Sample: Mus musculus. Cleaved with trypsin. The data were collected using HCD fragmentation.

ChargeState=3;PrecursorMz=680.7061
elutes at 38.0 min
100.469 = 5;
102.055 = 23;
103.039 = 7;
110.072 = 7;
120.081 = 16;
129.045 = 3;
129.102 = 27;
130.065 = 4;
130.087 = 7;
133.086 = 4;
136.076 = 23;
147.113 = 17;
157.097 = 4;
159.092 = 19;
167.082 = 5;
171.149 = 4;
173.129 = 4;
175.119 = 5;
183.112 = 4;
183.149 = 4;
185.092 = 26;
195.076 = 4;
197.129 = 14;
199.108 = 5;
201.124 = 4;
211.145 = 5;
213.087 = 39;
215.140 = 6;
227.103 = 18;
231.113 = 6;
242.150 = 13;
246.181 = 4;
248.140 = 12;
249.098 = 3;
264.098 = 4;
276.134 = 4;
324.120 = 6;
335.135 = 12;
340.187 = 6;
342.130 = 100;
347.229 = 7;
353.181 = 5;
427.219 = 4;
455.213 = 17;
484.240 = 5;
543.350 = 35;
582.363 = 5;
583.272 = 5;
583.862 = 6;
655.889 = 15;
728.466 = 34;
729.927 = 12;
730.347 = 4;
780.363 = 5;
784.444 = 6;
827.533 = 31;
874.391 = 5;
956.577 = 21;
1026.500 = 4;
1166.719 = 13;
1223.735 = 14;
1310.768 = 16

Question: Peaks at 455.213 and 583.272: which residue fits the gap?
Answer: The residue matching the gap of 128.059 is glutamine (Q), residue mass 128.059.

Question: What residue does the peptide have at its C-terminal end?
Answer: Lysine (K).

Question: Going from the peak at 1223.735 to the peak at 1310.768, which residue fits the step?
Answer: Subtraction gives 87.033, which matches the residue mass of serine (S) (87.032).

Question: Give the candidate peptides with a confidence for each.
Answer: DPEIQFSGPLEVGKPVTVK
Est. probability: 0.99

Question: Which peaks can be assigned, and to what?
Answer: 102.055 [imm(E)]; 120.081 [imm(F)]; 129.102 [y1-H2O]; 130.087 [y1-NH3]; 147.113 [y1]; 157.097 [int. VG]; 173.129 [int. VT-CO]; 183.112 [int. VT-H2O]; 183.149 [int. PL-CO]; 185.092 [a2]; 195.076 [b2-H2O]; 197.129 [int. PV]; 199.108 [int. PE-CO]; 201.124 [int. VT]; 211.145 [int. PL]; 213.087 [b2]; 215.140 [y4-NH3++]; 227.103 [int. PE]; 242.150 [int. IQ]; 246.181 [y2]; 248.140 [int. QF-CO]; 276.134 [int. QF]; 324.120 [b3-H2O]; 340.187 [int. PEI]; 342.130 [b3]; 347.229 [y3]; 427.219 [a4]; 455.213 [b4]; 543.350 [y5]; 583.272 [b5]; 583.862 [y11++]; 655.889 [y13++]; 728.466 [y7]; 730.347 [b6]; 784.444 [y15-H2O++]; 827.533 [y8]; 874.391 [b8]; 956.577 [y9]; 1166.719 [y11]; 1223.735 [y12]; 1310.768 [y13]

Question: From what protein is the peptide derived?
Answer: Vascular cell adhesion protein 1 (Vcam1, P29533), residues 118 to 136 (other genes whose proteins hold it: 1).